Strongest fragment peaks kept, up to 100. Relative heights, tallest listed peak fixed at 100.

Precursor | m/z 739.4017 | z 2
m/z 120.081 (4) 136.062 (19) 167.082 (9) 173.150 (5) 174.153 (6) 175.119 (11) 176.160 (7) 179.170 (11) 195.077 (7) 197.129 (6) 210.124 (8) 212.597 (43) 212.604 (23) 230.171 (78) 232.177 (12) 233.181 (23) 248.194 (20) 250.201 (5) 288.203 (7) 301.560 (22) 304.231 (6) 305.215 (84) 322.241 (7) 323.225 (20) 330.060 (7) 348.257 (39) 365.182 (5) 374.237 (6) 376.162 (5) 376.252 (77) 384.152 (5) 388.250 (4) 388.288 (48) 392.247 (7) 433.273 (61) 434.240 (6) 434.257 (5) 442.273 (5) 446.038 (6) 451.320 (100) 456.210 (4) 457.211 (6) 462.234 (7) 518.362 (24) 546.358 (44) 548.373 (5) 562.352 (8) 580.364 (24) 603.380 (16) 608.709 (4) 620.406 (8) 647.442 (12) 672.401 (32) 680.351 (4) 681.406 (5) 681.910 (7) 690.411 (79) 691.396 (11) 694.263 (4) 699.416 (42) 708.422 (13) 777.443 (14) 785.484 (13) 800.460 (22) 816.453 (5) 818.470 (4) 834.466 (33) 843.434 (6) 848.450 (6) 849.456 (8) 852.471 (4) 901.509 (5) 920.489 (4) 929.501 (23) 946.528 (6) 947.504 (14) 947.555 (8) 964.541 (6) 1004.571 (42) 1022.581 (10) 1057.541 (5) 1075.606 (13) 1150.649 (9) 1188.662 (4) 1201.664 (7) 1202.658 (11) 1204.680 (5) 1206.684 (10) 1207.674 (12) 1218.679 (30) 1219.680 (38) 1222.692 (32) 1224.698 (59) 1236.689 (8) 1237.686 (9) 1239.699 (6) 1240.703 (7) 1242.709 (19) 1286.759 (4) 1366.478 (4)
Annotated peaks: y1 (451.320) | y2 (580.364) | y3 (708.422) | b1 (376.252) | b2 (433.273) | b3 (546.358) | b4 (603.380) | y2-H2O (562.352) | y3-NH3 (691.396) | y4-H3PO4 (777.443) | y5-H3PO4 (834.466) | y6-H3PO4 (947.555) | y7-H3PO4 (1004.571) | b5-H3PO4 (672.401) | b6-H3PO4 (800.460) | b7-H3PO4 (929.501) | a1 (348.257) | a3 (518.362) | precursor-H3PO4^2 (690.411) | whole tag (305.215)
Hits:
  [TMTpro]-AGLGS[Phospho]QEK[TMTpro] (0.99)
Chemical formula: C48[13C]14H107N12[15N]4O22P; Precursor mass error: +3.6 ppm; Intensity explained: 44%; Bond coverage: 7 of 7; From protein: SH3 and multiple ankyrin repeat domains protein 1 (Shank1, D3YZU1); Protein's organism: Mus musculus; Residues whose order the peaks leave open: none

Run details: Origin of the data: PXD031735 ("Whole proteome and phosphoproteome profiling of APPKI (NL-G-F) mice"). This sample is of Mus musculus origin. Conditions of this sample: material: brain. The proteins were cleaved with trypsin. Fragmentation by HCD; spectra measured on Q Exactive HF.